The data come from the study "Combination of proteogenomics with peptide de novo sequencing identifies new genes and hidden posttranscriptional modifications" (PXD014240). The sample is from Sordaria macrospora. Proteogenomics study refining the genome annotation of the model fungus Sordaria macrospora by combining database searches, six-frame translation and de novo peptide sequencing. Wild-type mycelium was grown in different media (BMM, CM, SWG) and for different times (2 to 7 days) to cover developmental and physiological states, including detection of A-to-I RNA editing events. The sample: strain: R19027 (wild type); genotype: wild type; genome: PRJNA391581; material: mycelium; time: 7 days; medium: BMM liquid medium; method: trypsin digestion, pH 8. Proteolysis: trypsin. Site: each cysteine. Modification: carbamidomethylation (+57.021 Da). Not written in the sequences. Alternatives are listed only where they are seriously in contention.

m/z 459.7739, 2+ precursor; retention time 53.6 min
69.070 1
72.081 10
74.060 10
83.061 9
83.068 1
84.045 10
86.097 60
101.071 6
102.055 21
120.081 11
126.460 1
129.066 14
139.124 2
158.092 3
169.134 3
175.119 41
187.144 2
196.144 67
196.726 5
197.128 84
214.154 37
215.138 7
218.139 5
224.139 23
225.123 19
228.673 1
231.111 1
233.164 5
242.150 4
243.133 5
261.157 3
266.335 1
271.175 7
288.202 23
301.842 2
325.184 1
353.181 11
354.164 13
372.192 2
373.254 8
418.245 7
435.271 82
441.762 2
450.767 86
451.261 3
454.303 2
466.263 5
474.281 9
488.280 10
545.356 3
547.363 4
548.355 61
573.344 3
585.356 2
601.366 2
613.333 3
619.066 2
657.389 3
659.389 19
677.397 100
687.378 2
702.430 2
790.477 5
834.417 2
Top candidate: QIEIFLR
Certainty: 99%
Formula: C43H71N11O11 | Precursor error: -0.2 ppm | Bond coverage: 6 of 6 | From protein: glucokinase (SMACR_01265, A0A8S8ZXR2)
Peak assignments: imm E-H2O (84.045), imm L/I (86.097), a1 (101.071), imm E (102.055), imm F (120.081), y1-NH3 (158.092), y1 (175.119), a2 (214.154), internal IE-CO (215.138), b2-H2O (224.139), b2-NH3 (225.123), internal IF-CO (233.164), b2 (242.150), internal IE (243.133), internal IF (261.157), y2-NH3 (271.175), y2 (288.202), b3-H2O (353.181), b3-NH3 (354.164), y3-NH3 (418.245), y3 (435.271), prec-H2O^2 (450.767), prec-NH3^2 (451.261), b4-H2O (466.263), y4 (548.355), b5-H2O (613.333), y5-H2O (659.389), y5 (677.397), y6 (790.477)
Probable second peptide in the scan: RLFGVTTLDVVR, charge 3, m/z 459.27; its peaks: y3 (373.254), b4 (474.281), y4 (488.280), y5 (601.366)